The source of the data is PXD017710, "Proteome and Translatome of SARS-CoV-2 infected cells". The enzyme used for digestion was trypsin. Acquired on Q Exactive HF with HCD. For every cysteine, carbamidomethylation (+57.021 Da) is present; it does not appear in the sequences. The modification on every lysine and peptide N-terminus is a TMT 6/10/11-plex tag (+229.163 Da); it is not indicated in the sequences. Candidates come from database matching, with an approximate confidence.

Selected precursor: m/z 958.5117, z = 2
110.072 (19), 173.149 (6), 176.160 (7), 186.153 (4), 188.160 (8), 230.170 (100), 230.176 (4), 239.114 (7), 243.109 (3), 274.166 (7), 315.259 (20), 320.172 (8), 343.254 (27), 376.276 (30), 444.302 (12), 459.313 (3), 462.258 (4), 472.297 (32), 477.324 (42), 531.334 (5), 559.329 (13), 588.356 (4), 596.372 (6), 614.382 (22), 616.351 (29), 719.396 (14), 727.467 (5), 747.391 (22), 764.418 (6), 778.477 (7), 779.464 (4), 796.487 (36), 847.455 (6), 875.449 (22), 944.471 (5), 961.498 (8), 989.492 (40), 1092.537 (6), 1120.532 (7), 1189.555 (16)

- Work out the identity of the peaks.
  376.276 y1 +K, 477.324 y2 +T, 614.382 y3 +H, 727.467 y4 +I, 796.487 y5 +S[-18.0106], 343.254 b1 +L, 472.297 b2 +E, 559.329 b3 +S, 616.351 b4 +G, 747.391 b5 +M, 875.449 b6 +Q, 989.492 b7 +N, 1120.532 b8 +M, 1189.555 b9 +S[-18.0106], 459.313 y2-H2O, 596.372 y3-H2O, 778.477 y5-H2O, 779.464 y5-NH3, 315.259 a1, 444.302 a2, 531.334 a3, 588.356 a4, 719.396 a5, 847.455 a6, 961.498 a7, 1092.537 a8, 239.114 internal HT, 243.109 internal QN, 320.172 internal S[-18.0106]IH, 110.072 H immonium, 230.170 tag ion

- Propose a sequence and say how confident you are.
  1. LESGMQNMS[-18.0106]IHTK [90%]

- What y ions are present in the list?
  y1, y2, y3, y4 and y5.

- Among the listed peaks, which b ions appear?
  b1, b2, b3, b4, b5, b6, b7, b8 and b9.

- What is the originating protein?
  Keratin, type II cytoskeletal 8 (KRT8, P05787), residues 402 to 414.

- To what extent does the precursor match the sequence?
  Referenced to the computed m/z of 958.5103, the error is +1.4 ppm.